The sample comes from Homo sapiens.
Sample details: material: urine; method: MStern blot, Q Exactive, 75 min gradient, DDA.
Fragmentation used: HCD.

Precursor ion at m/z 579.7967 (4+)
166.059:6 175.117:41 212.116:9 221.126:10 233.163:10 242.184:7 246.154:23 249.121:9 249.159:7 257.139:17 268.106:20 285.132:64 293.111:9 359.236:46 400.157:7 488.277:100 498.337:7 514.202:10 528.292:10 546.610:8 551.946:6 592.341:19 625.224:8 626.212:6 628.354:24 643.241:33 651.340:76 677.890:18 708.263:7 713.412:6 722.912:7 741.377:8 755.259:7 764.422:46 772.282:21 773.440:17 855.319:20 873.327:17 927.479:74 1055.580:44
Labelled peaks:
175.117 → y1
246.154 → y2
359.236 → y3
488.277 → y4
651.340 → y5
764.422 → y6
927.479 → y7
1055.580 → y8
528.292 → y8(2+)
592.341 → y9(2+)
285.132 → b2
400.157 → b3
514.202 → b4
643.241 → b5
772.282 → b6
873.327 → b7
713.412 → y11-H2O(2+)
625.224 → b5-H2O
626.212 → b5-NH3
755.259 → b6-NH3
855.319 → b7-H2O
257.139 → a2
221.126 → internal TF-CO
242.184 → internal LK
249.121 → internal TF
293.111 → internal YE
Leading candidate: FHDNEETFLKKYLYEIAR
Est. probability: 0.99
Elemental formula: C108H158N26O31 | Theoretical neutral mass: 2315.1586 Da | Bond coverage: 15 of 17 | From protein: Albumin (ALB, P02768) | Precursor neutral mass: 2315.158 Da | Residues the ladder does not order: F1-H2, F8-L9